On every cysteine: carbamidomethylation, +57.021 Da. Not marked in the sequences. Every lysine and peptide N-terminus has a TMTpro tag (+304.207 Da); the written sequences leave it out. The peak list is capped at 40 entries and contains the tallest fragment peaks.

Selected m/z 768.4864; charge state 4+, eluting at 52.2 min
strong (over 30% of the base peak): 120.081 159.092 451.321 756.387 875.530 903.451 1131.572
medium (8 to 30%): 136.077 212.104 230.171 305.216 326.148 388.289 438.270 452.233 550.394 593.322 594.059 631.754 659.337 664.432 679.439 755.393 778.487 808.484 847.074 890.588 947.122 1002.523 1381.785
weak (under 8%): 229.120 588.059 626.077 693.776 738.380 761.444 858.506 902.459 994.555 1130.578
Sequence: KIKPVVDSLWALEEVK
Certainty: 99%
Modifications: only the fixed ones; Formula: C119[13C]28H244N24[15N]8O36; Theoretical neutral mass: 3069.8948 Da; Error: +7.1 ppm; Cleavages seen: 8 of 15; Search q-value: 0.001; Measured neutral mass: 3069.916 Da; Order taken from the database: K1-D7, A11-L12
Marked peaks:
* 159.092 = imm. W
* 305.216 = whole tag
* 451.321 = y1
* 550.394 = y2
* 594.059 = b8^3
* 631.754 = b9^3
* 679.439 = y3
* 693.776 = b10^3
* 808.484 = y4
* 847.074 = b7^2
* 890.588 = b8^2
* 947.122 = b9^2
Looks chimeric with: NSSYFVEWIPNNVK, 3+, precursor 769.09. Ions: b3 593.322, y3 664.432, b4 756.387, y5 875.530, b7 1131.572

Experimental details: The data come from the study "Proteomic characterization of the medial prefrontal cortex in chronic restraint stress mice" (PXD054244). Sampled organism(s): Mus musculus. Experimental condition: material: medial prefrontal cortex. The protease here was trypsin. Measured on Orbitrap Fusion Lumos.